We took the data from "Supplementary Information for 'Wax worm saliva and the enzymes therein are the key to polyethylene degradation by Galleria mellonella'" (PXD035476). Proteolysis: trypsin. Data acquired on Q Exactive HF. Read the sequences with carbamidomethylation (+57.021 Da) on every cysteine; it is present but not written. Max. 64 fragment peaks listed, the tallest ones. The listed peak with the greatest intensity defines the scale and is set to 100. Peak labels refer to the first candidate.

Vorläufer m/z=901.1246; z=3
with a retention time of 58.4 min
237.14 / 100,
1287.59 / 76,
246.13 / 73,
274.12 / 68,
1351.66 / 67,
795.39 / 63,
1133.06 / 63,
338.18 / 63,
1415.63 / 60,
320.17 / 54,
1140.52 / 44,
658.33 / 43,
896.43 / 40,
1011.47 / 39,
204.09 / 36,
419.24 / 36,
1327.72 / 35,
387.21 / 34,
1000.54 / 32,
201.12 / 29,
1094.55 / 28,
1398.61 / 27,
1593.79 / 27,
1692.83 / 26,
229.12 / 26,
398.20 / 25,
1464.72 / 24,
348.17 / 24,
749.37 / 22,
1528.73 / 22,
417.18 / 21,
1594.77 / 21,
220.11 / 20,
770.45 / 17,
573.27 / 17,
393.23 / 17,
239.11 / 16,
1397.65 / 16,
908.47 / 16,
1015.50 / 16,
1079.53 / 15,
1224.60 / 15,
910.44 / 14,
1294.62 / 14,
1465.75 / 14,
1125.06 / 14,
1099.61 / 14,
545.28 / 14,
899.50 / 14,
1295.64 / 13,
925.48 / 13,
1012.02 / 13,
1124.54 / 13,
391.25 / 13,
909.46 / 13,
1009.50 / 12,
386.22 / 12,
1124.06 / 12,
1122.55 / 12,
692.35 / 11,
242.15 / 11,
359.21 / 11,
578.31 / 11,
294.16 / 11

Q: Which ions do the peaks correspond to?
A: 386.22: y3 | 658.33: y6 | 795.39: y7 | 398.20: y7++ | 908.47: y8 | 1094.55: y9 | 1294.62: y11 | 1351.66: y12 | 1464.72: y13 | 1593.79: y14 | 1692.83: y15 | 1133.06: y21++ | 237.14: b2 | 338.18: b3 | 910.44: b9 | 1009.50: b10 | 1124.06: y21-H2O++ | 1124.54: y21-NH3++ | 1224.60: y23-NH3++ | 320.17: b3-H2O | 419.24: b4-H2O | 201.12: int(TV) | 229.12: int(VE) | 239.11: int(HT) | 242.15: int(LGA) | 417.18: int(PFGD) | 573.27: int(PFGDGV)

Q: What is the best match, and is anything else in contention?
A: VHTVPFGDGVVELGAEWIHGTNPNR, firm

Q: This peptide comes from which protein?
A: Spermine oxidase-like isoform X1 (LOC113512265, A0ABM3MA58), residues 75 to 99.

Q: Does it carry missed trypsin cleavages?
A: Zero.